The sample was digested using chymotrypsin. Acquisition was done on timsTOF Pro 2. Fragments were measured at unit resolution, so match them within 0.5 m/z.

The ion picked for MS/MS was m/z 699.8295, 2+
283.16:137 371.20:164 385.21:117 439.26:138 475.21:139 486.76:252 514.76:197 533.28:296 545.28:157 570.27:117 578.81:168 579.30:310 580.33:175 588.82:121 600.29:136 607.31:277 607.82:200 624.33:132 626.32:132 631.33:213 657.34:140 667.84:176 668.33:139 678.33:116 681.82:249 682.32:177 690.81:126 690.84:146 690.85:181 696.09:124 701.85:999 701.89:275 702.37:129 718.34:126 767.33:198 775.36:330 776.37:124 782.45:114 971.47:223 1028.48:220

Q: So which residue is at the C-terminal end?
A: M, methionine.

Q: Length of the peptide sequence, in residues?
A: It has 16 residues.

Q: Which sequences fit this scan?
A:
#1 GQGGAGPVGGQGPRGM[Oxidation] - 0.95

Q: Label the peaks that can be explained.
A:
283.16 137 b4-NH3
371.20 164 b5
385.21 117 ?
439.26 138 ?
475.21 139 ?
486.76 252 ?
514.76 197 y11 2+
533.28 296 y5
545.28 157 ?
570.27 117 ?
578.81 168 y13 2+
579.30 310 ?
580.33 175 ?
588.82 121 ?
600.29 136 ?
607.31 277 b8-NH3 or y14 2+
607.82 200 ?
624.33 132 b8
626.32 132 ?
631.33 213 ?
657.34 140 ?
667.84 176 ?
668.33 139 ?
678.33 116 ?
681.82 249 ?
682.32 177 ?
690.81 126 ?
690.84 146 ?
690.85 181 parent-H2O 2+
696.09 124 ?
701.85 999 ?
701.89 275 ?
702.37 129 ?
718.34 126 y7
767.33 198 ?
775.36 330 y8
776.37 124 y8 iso1
782.45 114 ?
971.47 223 y10
1028.48 220 y11